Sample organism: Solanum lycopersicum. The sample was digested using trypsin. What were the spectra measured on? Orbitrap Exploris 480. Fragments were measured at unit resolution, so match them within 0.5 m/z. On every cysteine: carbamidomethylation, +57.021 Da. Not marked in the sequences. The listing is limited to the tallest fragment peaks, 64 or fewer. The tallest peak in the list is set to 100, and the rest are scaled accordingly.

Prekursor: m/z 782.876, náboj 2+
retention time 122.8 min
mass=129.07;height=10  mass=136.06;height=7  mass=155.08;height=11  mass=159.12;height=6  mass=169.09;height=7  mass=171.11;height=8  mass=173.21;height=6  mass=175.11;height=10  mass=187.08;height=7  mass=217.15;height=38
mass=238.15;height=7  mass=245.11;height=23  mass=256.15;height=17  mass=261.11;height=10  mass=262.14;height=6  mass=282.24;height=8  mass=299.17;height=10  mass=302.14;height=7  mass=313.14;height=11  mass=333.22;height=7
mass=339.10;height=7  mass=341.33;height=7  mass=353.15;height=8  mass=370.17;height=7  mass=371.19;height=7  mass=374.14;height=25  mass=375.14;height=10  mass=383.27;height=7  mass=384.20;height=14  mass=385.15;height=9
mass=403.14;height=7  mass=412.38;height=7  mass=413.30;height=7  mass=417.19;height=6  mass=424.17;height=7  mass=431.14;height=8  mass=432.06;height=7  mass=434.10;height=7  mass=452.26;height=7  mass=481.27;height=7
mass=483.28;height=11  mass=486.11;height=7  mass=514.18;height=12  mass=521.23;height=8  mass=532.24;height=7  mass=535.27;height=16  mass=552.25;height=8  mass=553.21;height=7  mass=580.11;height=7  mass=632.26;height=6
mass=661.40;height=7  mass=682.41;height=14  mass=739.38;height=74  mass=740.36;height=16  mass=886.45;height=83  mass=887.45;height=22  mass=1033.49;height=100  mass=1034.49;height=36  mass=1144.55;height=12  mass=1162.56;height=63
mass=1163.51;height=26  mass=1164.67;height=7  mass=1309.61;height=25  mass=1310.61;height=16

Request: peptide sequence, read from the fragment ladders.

With a charge of 2+, the precursor at m/z 782.876 amounts to 1563.737 Da as a neutral molecule.

y ladder, read from the C-terminal end, beginning with water plus a proton (19.018):
y1 175.11: +156.09 = R
y3 333.22: +158.11 = a gap consistent with A + S, or G + T
y4 434.10: +100.88 = T
y5 535.27: +101.17 = T
y6 682.41: +147.14 = F
y7 739.38: +56.97 = G
y8 886.45: +147.07 = F
y9 1033.49: +147.04 = F
y10 1162.56: +129.07 = E
y11 1309.61: +147.05 = F
From: last y ion; to: whole peptide (MH+); difference: 255.13 = a gap consistent with R + V

b ions in order from the N-terminus, measured from a proton (1.007):
b2 159.12: +158.11 = a gap consistent with A + S, or G + T
b3 256.15: +97.03 = P
b4 403.14: +146.99 = F
b5 532.24: +129.10 = E

Sequence with mass gaps: [158.11 Da]PFEFFGFTT[158.11 Da]R.

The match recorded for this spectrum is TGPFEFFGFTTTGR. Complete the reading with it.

TG weighs 158.069, for the gap of 158.11.
TG weighs 158.069, for the gap of 158.11.
The peptide's calculated mass is 1563.736 Da.

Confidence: very high
Explained peaks: b2 at 159.12; y1 at 175.11; b3-18 at 238.15; b3 at 256.15; y3 at 333.22; y7^2 at 370.17; b4 at 403.14; y4-17 at 417.19; y4 at 434.10; b5-18 at 514.18; b5 at 532.24; y5 at 535.27; b6-18 at 661.40; y6 at 682.41; y7 at 739.38; y7+i at 740.36; y8 at 886.45; y8+i at 887.45; y9 at 1033.49; y9+i at 1034.49; y10-18 at 1144.55; y10 at 1162.56; y10+i at 1163.51; y11 at 1309.61; y11+i at 1310.61